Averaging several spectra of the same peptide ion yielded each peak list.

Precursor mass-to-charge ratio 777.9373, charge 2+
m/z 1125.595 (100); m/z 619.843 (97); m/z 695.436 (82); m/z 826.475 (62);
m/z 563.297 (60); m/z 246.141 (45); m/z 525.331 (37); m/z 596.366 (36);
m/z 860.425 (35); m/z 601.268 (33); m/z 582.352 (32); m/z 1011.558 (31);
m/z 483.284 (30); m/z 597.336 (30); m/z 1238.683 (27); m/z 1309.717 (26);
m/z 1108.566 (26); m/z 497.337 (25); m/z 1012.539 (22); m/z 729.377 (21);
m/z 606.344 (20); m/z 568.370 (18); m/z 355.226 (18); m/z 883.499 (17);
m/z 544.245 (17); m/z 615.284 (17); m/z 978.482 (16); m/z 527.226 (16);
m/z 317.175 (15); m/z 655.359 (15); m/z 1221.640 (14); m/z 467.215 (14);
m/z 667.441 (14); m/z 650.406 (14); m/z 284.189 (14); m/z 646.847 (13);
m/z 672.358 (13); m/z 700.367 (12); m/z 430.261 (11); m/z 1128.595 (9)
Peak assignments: b(12) (1125.595), b(8) (695.436), b(9) (826.475), y(2) (246.141), b(6) (525.331), b(7) (596.366), y(8) (860.425), b(11) (1011.558), b(13) (1238.683), b(14) (1309.717), b(12)-NH3 (1108.566), a(6) (497.337), y(7) (729.377), a(7) (568.370), b(4) (355.226), b(10) (883.499), y(3) (317.175), b(13)-NH3 (1221.640), a(8) (667.441), b(3) (284.189), y(6) (672.358), y(4) (430.261)
Ranked matches:
- IGLAGLAVMGQNLALN - high, 99%
Modifications: none
Theoretical neutral mass: 1553.8599 Da
Intensity explained: 60%
Stretches of unproven order: I1-L3, G5-L6, L15-N16

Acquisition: Species: Zea mays. Fragmentation used: CID.